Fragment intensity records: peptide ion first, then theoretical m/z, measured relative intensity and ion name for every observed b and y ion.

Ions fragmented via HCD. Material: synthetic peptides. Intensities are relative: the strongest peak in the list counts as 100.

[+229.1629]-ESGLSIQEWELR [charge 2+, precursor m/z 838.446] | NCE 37
mz: 288.203; abundance: 100; annotation: y(2)+
mz: 175.119; abundance: 86; annotation: y(1)+
mz: 703.382; abundance: 76; annotation: b(5)+
mz: 359.213; abundance: 64; annotation: b(1)+
mz: 603.325; abundance: 54; annotation: y(4)+
mz: 1073.568; abundance: 50; annotation: b(8)+
mz: 616.350; abundance: 44; annotation: b(4)+
mz: 816.466; abundance: 40; annotation: b(6)+
mz: 503.266; abundance: 35; annotation: b(3)+
mz: 944.525; abundance: 34; annotation: b(7)+
mz: 1317.680; abundance: 32; annotation: y(11)+
mz: 446.245; abundance: 24; annotation: b(2)+
mz: 1060.542; abundance: 19; annotation: y(8)+
mz: 1230.648; abundance: 14; annotation: y(10)+
mz: 1388.690; abundance: 12; annotation: b(10)+
mz: 860.426; abundance: 11; annotation: y(6)+
mz: 1501.774; abundance: 11; annotation: b(11)+
mz: 417.246; abundance: 10; annotation: y(3)+
mz: 1259.647; abundance: 10; annotation: b(9)+
mz: 732.367; abundance: 9; annotation: y(5)+
mz: 973.510; abundance: 8; annotation: y(7)+
mz: 1173.626; abundance: 5; annotation: y(9)+

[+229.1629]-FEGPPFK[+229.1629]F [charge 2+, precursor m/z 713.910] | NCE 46
mz: 506.281; abundance: 100; annotation: b(2)+
mz: 563.303; abundance: 85; annotation: b(3)+
mz: 377.239; abundance: 80; annotation: b(1)+
mz: 523.344; abundance: 39; annotation: y(2)+
mz: 767.465; abundance: 38; annotation: y(4)+
mz: 660.355; abundance: 25; annotation: b(4)+
mz: 864.518; abundance: 23; annotation: y(5)+
mz: 921.540; abundance: 21; annotation: y(6)+
mz: 670.413; abundance: 12; annotation: y(3)+
mz: 166.086; abundance: 3; annotation: y(1)+
mz: 1050.582; abundance: 3; annotation: y(7)+

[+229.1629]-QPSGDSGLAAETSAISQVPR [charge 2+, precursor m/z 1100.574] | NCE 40
mz: 358.229; abundance: 100; annotation: b(1)+
mz: 1486.786; abundance: 44; annotation: y(15)+
mz: 272.172; abundance: 29; annotation: y(2)+
mz: 714.362; abundance: 26; annotation: b(5)+
mz: 175.119; abundance: 25; annotation: y(1)+
mz: 858.415; abundance: 23; annotation: b(7)+
mz: 958.532; abundance: 23; annotation: y(9)+
mz: 1842.919; abundance: 23; annotation: y(19)+
mz: 1229.648; abundance: 22; annotation: y(12)+
mz: 971.500; abundance: 19; annotation: b(8)+
mz: 1158.611; abundance: 17; annotation: y(11)+
mz: 1042.537; abundance: 16; annotation: b(9)+
mz: 1399.754; abundance: 11; annotation: y(14)+
mz: 371.240; abundance: 10; annotation: y(3)+
mz: 857.484; abundance: 10; annotation: y(8)+
mz: 1087.574; abundance: 10; annotation: y(10)+
mz: 1113.574; abundance: 10; annotation: b(10)+
mz: 499.299; abundance: 7; annotation: y(4)+
mz: 699.415; abundance: 7; annotation: y(6)+
mz: 770.452; abundance: 7; annotation: y(7)+
mz: 801.394; abundance: 7; annotation: b(6)+
mz: 1242.616; abundance: 7; annotation: b(11)+
mz: 599.335; abundance: 6; annotation: b(4)+
mz: 1343.664; abundance: 5; annotation: b(12)+
mz: 1745.866; abundance: 5; annotation: y(18)+
mz: 542.314; abundance: 4; annotation: b(3)+
mz: 1501.733; abundance: 4; annotation: b(14)+
mz: 1658.834; abundance: 4; annotation: y(17)+

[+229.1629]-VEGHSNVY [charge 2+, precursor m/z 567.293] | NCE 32
mz: 427.222; abundance: 100; annotation: b(6)++
mz: 476.756; abundance: 35; annotation: b(7)++
mz: 370.200; abundance: 28; annotation: b(5)++
mz: 326.684; abundance: 25; annotation: b(4)++
mz: 652.362; abundance: 20; annotation: b(4)+
mz: 515.303; abundance: 12; annotation: b(3)+
mz: 739.394; abundance: 9; annotation: b(5)+
mz: 853.437; abundance: 7; annotation: b(6)+
mz: 458.281; abundance: 5; annotation: b(2)+
mz: 182.081; abundance: 4; annotation: y(1)+
mz: 281.150; abundance: 3; annotation: y(2)+
mz: 329.239; abundance: 2; annotation: b(1)+

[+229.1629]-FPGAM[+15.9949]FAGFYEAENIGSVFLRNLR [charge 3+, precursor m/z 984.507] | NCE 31
mz: 377.239; abundance: 100; annotation: b(1)+
mz: 1288.142; abundance: 60; annotation: y(23)++
mz: 644.878; abundance: 20; annotation: y(11)++
mz: 744.918; abundance: 20; annotation: y(13)++
mz: 175.119; abundance: 10; annotation: y(1)+
mz: 993.016; abundance: 10; annotation: y(17)++
mz: 1102.068; abundance: 10; annotation: y(19)++

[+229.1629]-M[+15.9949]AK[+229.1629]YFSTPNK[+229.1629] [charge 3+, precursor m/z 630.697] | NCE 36
mz: 587.371; abundance: 100; annotation: y(3)+
mz: 757.443; abundance: 29; annotation: y(9)++
mz: 775.451; abundance: 24; annotation: y(5)+
mz: 376.276; abundance: 23; annotation: y(1)+
mz: 688.419; abundance: 20; annotation: y(4)+
mz: 294.189; abundance: 17; annotation: y(3)++
mz: 922.520; abundance: 14; annotation: y(6)+
mz: 490.319; abundance: 12; annotation: y(2)+
mz: 601.836; abundance: 10; annotation: b(6)++
mz: 652.360; abundance: 10; annotation: b(7)++
mz: 1085.583; abundance: 10; annotation: y(7)+
mz: 558.320; abundance: 9; annotation: b(5)++
mz: 721.924; abundance: 9; annotation: y(8)++
mz: 484.786; abundance: 6; annotation: b(4)++
mz: 377.206; abundance: 5; annotation: b(1)+
mz: 403.254; abundance: 4; annotation: b(3)++
mz: 344.713; abundance: 2; annotation: y(4)++
mz: 448.243; abundance: 1; annotation: b(2)+

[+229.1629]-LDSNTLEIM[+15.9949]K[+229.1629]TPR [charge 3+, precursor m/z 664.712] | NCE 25
mz: 458.281; abundance: 100; annotation: b(2)+
mz: 495.802; abundance: 75; annotation: y(6)++
mz: 272.172; abundance: 50; annotation: y(2)+
mz: 343.254; abundance: 50; annotation: b(1)+

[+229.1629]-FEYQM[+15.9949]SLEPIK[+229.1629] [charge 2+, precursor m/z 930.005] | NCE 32
mz: 586.413; abundance: 100; annotation: y(3)+
mz: 376.276; abundance: 47; annotation: y(1)+
mz: 506.281; abundance: 37; annotation: b(2)+
mz: 797.403; abundance: 27; annotation: b(4)+
mz: 669.345; abundance: 20; annotation: b(3)+
mz: 377.239; abundance: 17; annotation: b(1)+
mz: 715.455; abundance: 17; annotation: y(4)+
mz: 915.571; abundance: 15; annotation: y(6)+
mz: 1273.597; abundance: 13; annotation: b(8)+
mz: 828.539; abundance: 11; annotation: y(5)+
mz: 1031.471; abundance: 5; annotation: b(6)+
mz: 1144.555; abundance: 5; annotation: b(7)+
mz: 489.360; abundance: 4; annotation: y(2)+
mz: 944.439; abundance: 4; annotation: b(5)+
mz: 1483.734; abundance: 3; annotation: b(10)+
mz: 1190.665; abundance: 2; annotation: y(8)+
mz: 1353.729; abundance: 2; annotation: y(9)+
mz: 1482.771; abundance: 1; annotation: y(10)+

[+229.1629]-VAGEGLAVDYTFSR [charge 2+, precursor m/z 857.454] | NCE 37
mz: 673.330; abundance: 100; annotation: y(5)+
mz: 329.239; abundance: 78; annotation: b(1)+
mz: 175.119; abundance: 62; annotation: y(1)+
mz: 400.276; abundance: 34; annotation: b(2)+
mz: 643.361; abundance: 34; annotation: b(5)+
mz: 827.482; abundance: 32; annotation: b(7)+
mz: 756.445; abundance: 30; annotation: b(6)+
mz: 586.340; abundance: 26; annotation: b(4)+
mz: 1041.578; abundance: 25; annotation: b(9)+
mz: 457.297; abundance: 15; annotation: b(3)+
mz: 262.151; abundance: 10; annotation: y(2)+
mz: 1128.568; abundance: 10; annotation: y(10)+
mz: 926.551; abundance: 9; annotation: b(8)+
mz: 1385.670; abundance: 9; annotation: y(13)+
mz: 510.267; abundance: 8; annotation: y(4)+
mz: 409.219; abundance: 7; annotation: y(3)+
mz: 788.357; abundance: 6; annotation: y(6)+
mz: 958.463; abundance: 5; annotation: y(8)+
mz: 1539.789; abundance: 5; annotation: b(13)+
mz: 1314.632; abundance: 4; annotation: y(12)+
mz: 1071.547; abundance: 2; annotation: y(9)+
mz: 1204.641; abundance: 2; annotation: b(10)+
mz: 1257.611; abundance: 1; annotation: y(11)+